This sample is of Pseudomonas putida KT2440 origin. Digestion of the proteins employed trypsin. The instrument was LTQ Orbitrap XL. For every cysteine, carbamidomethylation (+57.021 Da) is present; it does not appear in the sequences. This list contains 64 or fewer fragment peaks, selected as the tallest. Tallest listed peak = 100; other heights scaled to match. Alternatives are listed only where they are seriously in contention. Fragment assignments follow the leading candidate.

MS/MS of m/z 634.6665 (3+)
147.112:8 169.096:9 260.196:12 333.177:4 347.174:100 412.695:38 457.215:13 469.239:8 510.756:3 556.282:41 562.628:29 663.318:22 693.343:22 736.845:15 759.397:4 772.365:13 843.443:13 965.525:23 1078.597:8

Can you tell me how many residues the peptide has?
17 residues in total.

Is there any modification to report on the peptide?
The answer is no.

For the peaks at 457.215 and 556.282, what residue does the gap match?
Spacing 99.067 -> valine (V), residue mass 99.068.

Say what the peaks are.
147.112  y1
260.196  y2
965.525  y9
1078.597  y10
457.215  b4
556.282  b5
693.343  b6
347.174  b6++
412.695  b7++
469.239  b8++
663.318  b12++
736.845  b13++
772.365  b14++
510.756  b9-H2O++

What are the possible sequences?
RGNEVHMLTTGEFAVLK (0.99)

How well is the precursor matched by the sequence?
The m/z calculates to 634.6682, so the error is -2.8 ppm.

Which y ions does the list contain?
y1, y2, y9 and y10.

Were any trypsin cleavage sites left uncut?
The count is 1, after R1.